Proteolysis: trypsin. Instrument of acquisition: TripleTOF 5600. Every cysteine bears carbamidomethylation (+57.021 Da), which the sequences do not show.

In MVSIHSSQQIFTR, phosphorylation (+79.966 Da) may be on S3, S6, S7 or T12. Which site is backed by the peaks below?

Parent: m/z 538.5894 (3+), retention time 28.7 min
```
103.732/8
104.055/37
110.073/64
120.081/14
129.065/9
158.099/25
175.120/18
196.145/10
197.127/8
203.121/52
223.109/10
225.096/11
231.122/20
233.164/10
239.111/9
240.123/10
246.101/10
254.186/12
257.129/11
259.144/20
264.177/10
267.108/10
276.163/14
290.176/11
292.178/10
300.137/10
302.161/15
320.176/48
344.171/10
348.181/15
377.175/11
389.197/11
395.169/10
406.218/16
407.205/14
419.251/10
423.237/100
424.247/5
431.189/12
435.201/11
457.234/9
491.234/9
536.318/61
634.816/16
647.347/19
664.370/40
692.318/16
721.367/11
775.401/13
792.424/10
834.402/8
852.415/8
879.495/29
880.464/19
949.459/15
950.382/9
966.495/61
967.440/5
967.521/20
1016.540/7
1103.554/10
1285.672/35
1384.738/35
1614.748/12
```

When tested against y(8) at 966.495 and y(9) at 1103.554, the placement at S3 holds and the placement at S6 does not. A modification at S3 accounts for y(8) at 966.495 and y(9) at 1103.554, whereas one at S7 does not. y(3) at 423.237, y(4) at 536.318 and y(8) at 966.495 will fit S3 but will not fit T12. The modified site is S3, giving MVS(ph)IHSSQQIFTR.

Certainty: almost certain
Peak identities: 175.120 (y(1) +R); 276.163 (y(2) +T); 423.237 (y(3) +F); 536.318 (y(4) +I); 664.370 (y(5) +Q); 792.424 (y(6) +Q); 966.495 (y(8) +SS); 1103.554 (y(9) +H); 406.218 (y(10)+++ +I); 692.318 (y(11)++ +S(ph)); 950.382 (b(8)); 259.144 (y(2)-NH3); 647.347 (y(5)-NH3); 775.401 (y(6)-NH3); 949.459 (y(8)-NH3); 1285.672 (y(11)-H3PO4); 1384.738 (y(12)-H3PO4); 300.137 (b(3)-H3PO4); 852.415 (b(8)-H3PO4); 203.121 (a(2)); 225.096 (int HS); 431.189 (int SSQQ); 104.055 (imm(M)); 110.073 (imm(H)); 120.081 (imm(F))